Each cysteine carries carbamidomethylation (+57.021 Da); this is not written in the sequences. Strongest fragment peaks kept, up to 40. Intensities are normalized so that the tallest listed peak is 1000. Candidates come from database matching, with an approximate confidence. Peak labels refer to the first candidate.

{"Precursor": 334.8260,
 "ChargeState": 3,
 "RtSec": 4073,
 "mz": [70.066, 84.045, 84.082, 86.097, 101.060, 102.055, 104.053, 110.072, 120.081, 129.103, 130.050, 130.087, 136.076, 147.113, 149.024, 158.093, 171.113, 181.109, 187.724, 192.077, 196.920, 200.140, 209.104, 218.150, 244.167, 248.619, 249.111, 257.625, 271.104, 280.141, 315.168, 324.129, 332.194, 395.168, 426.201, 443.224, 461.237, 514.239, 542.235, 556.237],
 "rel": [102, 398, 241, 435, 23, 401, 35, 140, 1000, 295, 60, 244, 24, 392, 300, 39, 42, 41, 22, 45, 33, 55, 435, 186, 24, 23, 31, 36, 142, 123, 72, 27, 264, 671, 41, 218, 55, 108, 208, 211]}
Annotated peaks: imm(E-H2O) = 84.045; imm(K-NH3) = 84.082; imm(E) = 102.055; imm(H) = 110.072; imm(F) = 120.081; y_1-H2O = 129.103; y_1-NH3 = 130.087; y_1 = 147.113; a_2 = 181.109; y_2-H2O = 200.140; b_2 = 209.104; y_2 = 218.150; b_3 = 280.141; y_3-NH3 = 315.168; int HAD = 324.129; y_3 = 332.194; b_4 = 395.168; y_4-H2O = 443.224; y_4 = 461.237; a_5 = 514.239; b_5 = 542.235
Interpretation: AHADFENAK
Estimated confidence: secure, 99%
Modified residues: none
Calculated mass: 1001.4567 Da
Bond coverage: 7 of 8
Protein's organism: Helicobacter pylori
Measured neutral mass: 1001.456 Da

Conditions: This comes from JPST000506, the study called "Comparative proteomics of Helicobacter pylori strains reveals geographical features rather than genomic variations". Conditions of this sample: organism: Helicobacter pylori. The sample was digested using trypsin.